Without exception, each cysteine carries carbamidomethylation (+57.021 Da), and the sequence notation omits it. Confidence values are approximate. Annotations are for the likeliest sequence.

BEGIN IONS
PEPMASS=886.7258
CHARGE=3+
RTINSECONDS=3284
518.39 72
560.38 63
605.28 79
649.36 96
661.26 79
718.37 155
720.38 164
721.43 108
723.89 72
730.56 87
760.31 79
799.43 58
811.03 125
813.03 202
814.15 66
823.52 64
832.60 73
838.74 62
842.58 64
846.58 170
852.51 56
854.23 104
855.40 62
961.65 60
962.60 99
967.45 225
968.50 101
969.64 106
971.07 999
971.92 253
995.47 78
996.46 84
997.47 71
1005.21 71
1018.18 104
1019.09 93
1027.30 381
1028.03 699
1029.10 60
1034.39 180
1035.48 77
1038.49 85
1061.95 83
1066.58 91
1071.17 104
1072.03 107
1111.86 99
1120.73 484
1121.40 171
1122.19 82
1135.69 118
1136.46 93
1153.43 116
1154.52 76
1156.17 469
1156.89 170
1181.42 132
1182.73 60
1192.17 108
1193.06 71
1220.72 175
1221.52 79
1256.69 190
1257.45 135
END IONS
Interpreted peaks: 649.36 -> y5, 720.38 -> y6, 967.45 -> y8, 1038.49 -> y9, 1153.43 -> y10, 813.03 -> y15 2+, 971.07 -> y17 2+, 1027.30 -> y18 2+, 1120.73 -> y19 2+, 1156.17 -> y20 2+, 1220.72 -> y21 2+, 605.28 -> b5, 718.37 -> b6, 1034.39 -> b8, 811.03 -> b14 2+, 846.58 -> b15 2+, 1071.17 -> b19 2+, 1135.69 -> b20 2+, 1192.17 -> b21 2+, 1256.69 -> b22 2+, 661.26 -> y12-H2O 2+, 996.46 -> b18-H2O 2+, 1061.95 -> b19-H2O 2+, 968.50 -> y8 M+1, 1035.48 -> b8 M+1, 1154.52 -> y10 M+1
Sequence: AFEAWLCRPTSS(+27.99)ADASCAMEIEK
Conf.: doubtful, 30%
Alternative assignments: AFEAWLCRPTS(+27.99)SADASCAMEIEK (doubtful, 30%); AFEAWLCRPT(+27.99)SSADASCAMEIEK (doubtful, 20%); other (doubtful, 20%)
Same sequence; the site is what is uncertain.
Organism: Trypanosoma cruzi
Precursor neutral mass: 2657.156 Da

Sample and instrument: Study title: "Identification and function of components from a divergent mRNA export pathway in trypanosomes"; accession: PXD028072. The specimen is from Trypanosoma cruzi Dm28c. Affinity-purified proteins were run into 4–12% NuPAGE gel, silver-stained, excised and digested in-gel with trypsin; peptides were analysed by nano LC-MS/MS on C18 with an Orbitrap (data-dependent CID). Sample conditions: strain: Dm28c; treatment: pull-down bait TcSub2. Digestion protease: trypsin. Measured on LTQ Orbitrap XL ETD. The fragment scans are low resolution (about ±0.5 m/z).